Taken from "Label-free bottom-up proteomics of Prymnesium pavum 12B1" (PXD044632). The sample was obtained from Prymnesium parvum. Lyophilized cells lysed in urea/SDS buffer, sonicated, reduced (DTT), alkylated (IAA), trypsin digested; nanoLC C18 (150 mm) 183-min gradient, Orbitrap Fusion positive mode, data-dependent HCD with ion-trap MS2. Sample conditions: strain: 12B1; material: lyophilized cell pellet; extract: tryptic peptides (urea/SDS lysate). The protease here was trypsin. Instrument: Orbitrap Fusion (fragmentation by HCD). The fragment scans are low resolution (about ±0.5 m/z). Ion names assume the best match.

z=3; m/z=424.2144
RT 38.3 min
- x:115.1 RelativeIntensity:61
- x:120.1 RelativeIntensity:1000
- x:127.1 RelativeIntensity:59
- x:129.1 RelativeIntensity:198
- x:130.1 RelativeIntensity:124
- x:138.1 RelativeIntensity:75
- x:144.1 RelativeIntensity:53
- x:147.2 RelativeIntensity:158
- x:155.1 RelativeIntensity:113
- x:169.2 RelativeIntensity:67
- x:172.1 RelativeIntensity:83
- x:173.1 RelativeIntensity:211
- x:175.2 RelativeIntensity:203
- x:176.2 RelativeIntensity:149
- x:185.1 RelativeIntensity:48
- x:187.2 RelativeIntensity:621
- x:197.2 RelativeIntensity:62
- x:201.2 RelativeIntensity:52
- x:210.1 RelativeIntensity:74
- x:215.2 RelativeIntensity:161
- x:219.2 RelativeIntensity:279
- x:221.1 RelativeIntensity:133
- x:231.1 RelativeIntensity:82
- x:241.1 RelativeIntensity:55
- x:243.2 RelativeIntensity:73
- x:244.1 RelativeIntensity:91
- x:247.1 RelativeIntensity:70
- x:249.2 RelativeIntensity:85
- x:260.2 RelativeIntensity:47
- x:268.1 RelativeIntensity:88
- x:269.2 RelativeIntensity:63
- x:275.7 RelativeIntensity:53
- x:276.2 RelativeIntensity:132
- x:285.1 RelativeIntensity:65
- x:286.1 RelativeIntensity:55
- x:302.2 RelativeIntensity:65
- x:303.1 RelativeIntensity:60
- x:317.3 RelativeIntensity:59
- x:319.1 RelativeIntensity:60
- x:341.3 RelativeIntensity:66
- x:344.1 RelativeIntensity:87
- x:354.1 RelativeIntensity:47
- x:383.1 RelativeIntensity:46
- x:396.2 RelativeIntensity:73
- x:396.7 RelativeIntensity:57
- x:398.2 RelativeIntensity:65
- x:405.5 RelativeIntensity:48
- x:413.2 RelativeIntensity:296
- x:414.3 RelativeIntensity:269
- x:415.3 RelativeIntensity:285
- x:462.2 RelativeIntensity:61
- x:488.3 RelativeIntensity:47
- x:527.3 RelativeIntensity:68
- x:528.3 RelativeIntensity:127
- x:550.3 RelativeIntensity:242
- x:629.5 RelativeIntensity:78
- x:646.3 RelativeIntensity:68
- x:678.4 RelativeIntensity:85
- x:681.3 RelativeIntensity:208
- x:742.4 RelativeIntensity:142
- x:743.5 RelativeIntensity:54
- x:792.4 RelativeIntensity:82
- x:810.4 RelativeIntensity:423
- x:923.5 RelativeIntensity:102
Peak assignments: imm(F) (120.1), y6 (810.4), y3 (413.2), a2 (219.2), y4 (550.3), y5 (681.3), y1 (175.2), y2 (276.2), y7 (923.5), y6-H2O (792.4), y3-NH3 (396.2), b2 (247.1), y5^2 (341.3), y7^2 (462.2), y4^2 (275.7)
First choice: VFTIEMHHTR [confident, 99%]
Modified residues: none
Elemental formula: C56H87N17O15S
Precursor mass error: -5.9 ppm
Share of listed intensity explained: 40%
Bonds covered: 8 of 9
From protein: Tr-type G domain-containing protein (AB1Y20_019518, A0AB34JRC3)
Stretches of unproven order: V1-F2